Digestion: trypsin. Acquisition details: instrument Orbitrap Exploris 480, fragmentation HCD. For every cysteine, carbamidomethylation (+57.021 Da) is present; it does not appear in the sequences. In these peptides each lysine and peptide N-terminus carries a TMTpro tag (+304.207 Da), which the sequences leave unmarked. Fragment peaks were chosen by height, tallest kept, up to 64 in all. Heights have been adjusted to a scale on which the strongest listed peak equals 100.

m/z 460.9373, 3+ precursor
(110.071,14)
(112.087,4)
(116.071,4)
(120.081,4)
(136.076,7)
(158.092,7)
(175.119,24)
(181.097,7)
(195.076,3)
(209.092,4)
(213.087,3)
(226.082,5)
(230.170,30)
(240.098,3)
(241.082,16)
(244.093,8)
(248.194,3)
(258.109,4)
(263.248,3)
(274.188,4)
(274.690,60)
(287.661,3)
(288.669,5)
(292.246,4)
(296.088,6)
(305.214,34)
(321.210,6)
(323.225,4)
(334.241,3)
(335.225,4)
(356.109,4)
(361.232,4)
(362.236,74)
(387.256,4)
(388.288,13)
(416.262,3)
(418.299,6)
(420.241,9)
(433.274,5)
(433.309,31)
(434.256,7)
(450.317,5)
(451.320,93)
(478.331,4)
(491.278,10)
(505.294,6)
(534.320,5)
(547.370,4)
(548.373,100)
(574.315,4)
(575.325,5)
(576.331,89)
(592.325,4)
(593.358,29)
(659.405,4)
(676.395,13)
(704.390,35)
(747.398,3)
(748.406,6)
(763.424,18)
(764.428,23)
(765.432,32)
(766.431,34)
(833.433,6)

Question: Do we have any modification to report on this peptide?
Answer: No, nothing to report.

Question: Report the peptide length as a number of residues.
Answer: Peptide length = 7 residues.

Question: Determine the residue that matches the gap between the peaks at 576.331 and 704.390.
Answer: Observed 128.059, residue mass 128.059, matched to glutamine (Q).

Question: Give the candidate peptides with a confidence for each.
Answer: GVDQEPK
Posterior probability: 0.90

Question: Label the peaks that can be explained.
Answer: {"240.098": "int. QE-H2O", "244.093": "int. DQ", "258.109": "int. QE", "274.690": "y2++", "305.214": "intact tag", "334.241": "a1", "362.236": "b1", "433.309": "a2", "451.320": "y1", "548.373": "y2", "576.331": "b3", "659.405": "y3-H2O", "676.395": "a4", "704.390": "b4", "833.433": "b5"}

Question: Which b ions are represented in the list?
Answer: b1, b3, b4 and b5.